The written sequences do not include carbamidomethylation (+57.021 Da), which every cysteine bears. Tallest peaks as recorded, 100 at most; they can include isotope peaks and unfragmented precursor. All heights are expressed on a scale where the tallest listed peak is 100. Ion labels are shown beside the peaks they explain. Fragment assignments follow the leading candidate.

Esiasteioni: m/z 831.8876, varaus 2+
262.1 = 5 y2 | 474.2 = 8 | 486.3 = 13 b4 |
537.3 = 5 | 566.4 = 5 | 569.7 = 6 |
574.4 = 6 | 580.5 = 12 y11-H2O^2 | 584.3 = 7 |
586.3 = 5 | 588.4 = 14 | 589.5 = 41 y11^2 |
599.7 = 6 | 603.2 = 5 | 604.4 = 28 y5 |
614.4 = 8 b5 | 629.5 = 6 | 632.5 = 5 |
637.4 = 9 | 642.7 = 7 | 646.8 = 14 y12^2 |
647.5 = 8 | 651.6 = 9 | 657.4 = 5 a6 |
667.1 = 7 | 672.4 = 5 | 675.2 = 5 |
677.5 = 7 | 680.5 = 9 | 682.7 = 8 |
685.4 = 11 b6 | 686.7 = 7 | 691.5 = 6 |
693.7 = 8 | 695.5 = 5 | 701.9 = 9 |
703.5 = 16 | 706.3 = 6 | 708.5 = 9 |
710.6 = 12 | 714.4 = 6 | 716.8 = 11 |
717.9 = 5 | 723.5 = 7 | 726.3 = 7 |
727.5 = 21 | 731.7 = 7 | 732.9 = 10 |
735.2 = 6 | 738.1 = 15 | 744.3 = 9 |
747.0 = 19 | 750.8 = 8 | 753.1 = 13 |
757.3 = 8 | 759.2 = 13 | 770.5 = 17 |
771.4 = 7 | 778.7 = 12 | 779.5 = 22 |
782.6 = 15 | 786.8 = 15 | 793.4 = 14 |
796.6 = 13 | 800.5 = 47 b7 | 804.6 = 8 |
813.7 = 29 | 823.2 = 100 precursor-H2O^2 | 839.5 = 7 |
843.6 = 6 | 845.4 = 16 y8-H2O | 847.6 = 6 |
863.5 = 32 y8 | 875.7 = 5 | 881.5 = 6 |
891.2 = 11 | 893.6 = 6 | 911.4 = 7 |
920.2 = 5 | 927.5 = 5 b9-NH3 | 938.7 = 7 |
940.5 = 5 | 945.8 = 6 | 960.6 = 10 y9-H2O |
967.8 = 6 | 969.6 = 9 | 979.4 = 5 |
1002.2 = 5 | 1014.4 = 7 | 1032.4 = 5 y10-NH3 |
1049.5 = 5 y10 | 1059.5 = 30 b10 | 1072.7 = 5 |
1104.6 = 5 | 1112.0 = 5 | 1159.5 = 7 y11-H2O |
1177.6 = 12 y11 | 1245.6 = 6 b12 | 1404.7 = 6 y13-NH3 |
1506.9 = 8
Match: KLEDQADSGDGERSR
ID confidence: very strong, 99%
Not ruled out: none
Formula: C64H107N23O29
Intensity explained: 38%
Cleavages seen: 8 of 14
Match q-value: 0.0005
Protein match: KN motif and ankyrin repeat domain-containing protein 2 (KANK2, A0ABM5FQM9)
Location: 136-150
Protein's organism: Pogona vitticeps
Measured neutral mass: 1661.761 Da

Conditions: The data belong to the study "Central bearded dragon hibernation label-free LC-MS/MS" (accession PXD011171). In terms of species, the sample is from Pogona vitticeps. The proteins underwent trypsin digestion. Measurements were performed with Orbitrap Fusion Lumos as the instrument. Fragment m/z values are accurate only to about 0.5.